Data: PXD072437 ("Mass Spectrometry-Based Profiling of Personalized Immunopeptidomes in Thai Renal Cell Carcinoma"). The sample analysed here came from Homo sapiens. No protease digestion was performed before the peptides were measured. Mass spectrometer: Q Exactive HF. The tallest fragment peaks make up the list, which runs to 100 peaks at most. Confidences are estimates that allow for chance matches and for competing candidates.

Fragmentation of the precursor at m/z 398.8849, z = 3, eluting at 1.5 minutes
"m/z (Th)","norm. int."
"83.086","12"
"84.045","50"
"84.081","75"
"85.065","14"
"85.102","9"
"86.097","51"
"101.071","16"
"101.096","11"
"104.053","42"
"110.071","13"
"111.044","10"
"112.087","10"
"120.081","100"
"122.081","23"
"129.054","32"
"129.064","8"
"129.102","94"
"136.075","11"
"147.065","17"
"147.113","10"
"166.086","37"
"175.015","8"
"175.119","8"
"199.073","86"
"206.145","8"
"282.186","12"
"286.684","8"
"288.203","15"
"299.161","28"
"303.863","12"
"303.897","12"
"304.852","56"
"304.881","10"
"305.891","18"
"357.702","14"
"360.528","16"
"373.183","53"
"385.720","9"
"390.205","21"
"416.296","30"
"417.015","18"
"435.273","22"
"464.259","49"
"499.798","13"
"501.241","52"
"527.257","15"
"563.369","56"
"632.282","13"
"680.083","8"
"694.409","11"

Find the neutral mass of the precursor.
1193.633 Da; that is (m/z − 1.00728) times 3.

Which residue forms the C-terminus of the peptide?
The residue is lysine (K).

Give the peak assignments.
y1	147.113
y3	416.296
y4	563.369
y4^2+	282.186
y5	694.409
b3	373.183
b4	501.241
b5	632.282
y1-H2O	129.102
imm. Q-NH3	84.045
imm. K-NH3	84.081
imm. L/I	86.097
imm. Q	101.071
imm. M	104.053
imm. R-NH3	112.087
imm. F	120.081

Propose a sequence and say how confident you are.
RTDQMFLRK (secure, 99%)

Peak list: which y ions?
y1, y3, y4 and y5.